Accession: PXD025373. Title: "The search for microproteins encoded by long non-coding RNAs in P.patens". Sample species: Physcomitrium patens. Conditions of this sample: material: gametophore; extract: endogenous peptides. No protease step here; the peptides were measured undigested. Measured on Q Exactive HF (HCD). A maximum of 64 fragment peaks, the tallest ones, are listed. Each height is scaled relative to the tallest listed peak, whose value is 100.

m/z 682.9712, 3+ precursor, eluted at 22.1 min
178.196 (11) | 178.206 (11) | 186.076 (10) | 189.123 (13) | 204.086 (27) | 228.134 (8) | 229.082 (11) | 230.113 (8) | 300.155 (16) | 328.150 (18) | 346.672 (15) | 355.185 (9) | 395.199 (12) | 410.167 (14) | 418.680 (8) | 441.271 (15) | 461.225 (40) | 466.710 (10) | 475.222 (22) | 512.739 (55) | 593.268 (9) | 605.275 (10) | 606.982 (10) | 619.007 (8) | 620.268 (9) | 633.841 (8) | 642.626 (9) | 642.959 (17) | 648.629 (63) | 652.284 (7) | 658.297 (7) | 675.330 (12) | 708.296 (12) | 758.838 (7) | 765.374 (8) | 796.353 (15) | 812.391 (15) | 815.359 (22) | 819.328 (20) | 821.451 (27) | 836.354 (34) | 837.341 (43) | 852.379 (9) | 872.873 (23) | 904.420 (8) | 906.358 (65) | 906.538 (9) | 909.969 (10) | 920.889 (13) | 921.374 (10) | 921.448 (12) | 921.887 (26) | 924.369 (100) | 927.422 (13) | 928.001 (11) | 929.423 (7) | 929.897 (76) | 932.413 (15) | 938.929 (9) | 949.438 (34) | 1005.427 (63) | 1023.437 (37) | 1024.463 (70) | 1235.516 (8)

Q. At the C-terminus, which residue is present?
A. Glycine (G).

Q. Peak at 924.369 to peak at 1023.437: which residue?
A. The peaks are 99.068 apart, matching valine (V) with residue mass 99.068.

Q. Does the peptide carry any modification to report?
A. Yes. On the peptide: acetylation on the N-terminus.

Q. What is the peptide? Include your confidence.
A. {"(ac)-ADVQHDESVPDHKEDNIG": "firm"}

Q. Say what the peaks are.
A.
  924.369 b8
  929.897 b16²⁺
  1024.463 y9
  906.358 b8-H2O
  1005.427 b9-H2O
  512.739 y9²⁺
  837.341 b7
  1023.437 b9
  872.873 b15²⁺
  815.359 b14²⁺
  819.328 b7-H2O
  328.150 b3
  300.155 a3
  796.353 y14²⁺
  812.391 y7
  410.167 b7-H2O²⁺
  189.123 y2
  927.422 y8
  920.889 b16-H2O²⁺
  708.296 b6
  675.330 y6
  229.082 b2
  921.374 b16-NH3²⁺
  593.268 b5
  228.134 internal-VQ
  1235.516 b11

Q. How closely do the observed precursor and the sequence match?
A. Error in ppm: -0.4 (calculated m/z 682.9715).

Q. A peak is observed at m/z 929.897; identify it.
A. m/z 929.897 represents b16²⁺, namely the first 16 residues (ADVQHDESVPDHKEDN), charge 2+.